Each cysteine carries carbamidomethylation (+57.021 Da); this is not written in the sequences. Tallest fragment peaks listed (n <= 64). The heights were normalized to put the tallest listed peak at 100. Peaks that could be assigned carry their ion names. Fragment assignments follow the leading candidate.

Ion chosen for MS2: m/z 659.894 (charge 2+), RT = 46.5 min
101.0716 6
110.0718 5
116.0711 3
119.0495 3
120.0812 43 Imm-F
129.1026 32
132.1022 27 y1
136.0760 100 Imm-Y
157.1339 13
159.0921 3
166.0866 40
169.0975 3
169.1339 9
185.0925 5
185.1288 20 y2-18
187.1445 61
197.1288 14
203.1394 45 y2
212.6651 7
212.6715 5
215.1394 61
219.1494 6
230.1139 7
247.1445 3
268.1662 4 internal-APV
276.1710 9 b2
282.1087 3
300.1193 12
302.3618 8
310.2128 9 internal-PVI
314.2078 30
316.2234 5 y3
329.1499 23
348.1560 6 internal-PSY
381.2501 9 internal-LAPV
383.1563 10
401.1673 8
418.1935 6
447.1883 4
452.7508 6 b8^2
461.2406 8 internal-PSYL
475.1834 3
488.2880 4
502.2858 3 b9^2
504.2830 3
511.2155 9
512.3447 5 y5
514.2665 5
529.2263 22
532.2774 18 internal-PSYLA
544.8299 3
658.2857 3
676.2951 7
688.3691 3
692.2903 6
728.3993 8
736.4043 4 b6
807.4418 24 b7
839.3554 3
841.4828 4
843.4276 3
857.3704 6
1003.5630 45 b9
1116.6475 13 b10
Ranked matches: {"FKPSYLAPVIAL": "high"}
PTMs: none; Theoretical neutral mass: 1317.7697 Da; Peptide ends: one end was not made by the enzyme; Residues the ladder does not order: F1-K2, P3-L6

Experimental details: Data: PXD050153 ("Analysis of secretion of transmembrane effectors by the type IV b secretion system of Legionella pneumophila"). Biological source: Legionella pneumophila. Digestion: trypsin. Fragmentation by HCD; spectra measured on Q Exactive.